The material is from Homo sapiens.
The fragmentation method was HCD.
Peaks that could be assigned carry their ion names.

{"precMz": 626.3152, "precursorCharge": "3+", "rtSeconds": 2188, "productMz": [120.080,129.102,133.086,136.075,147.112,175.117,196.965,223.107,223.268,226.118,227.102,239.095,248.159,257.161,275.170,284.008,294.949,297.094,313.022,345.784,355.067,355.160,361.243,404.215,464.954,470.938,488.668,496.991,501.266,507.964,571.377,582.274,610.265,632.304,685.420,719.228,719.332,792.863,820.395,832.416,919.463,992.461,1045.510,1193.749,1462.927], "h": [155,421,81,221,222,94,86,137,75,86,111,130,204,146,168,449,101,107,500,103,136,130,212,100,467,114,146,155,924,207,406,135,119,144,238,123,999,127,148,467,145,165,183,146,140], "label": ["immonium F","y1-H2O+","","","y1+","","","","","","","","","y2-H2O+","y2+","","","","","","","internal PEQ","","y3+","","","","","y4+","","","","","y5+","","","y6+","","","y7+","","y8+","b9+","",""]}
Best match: GPFLEKRGC(+57.02)ISMPEQK
Posterior probability: 0.99
Alternatives: none found
Formula: C81H133N23O24S2
Calculated monoisotopic mass: 1875.9335 Da
Share of listed intensity explained: 43%
Protein: Nuclear receptor coactivator 4 (NCOA4, Q13772)
Position in protein: 176-191
Protein's organism: Homo sapiens
Stretches of unproven order: G1-G8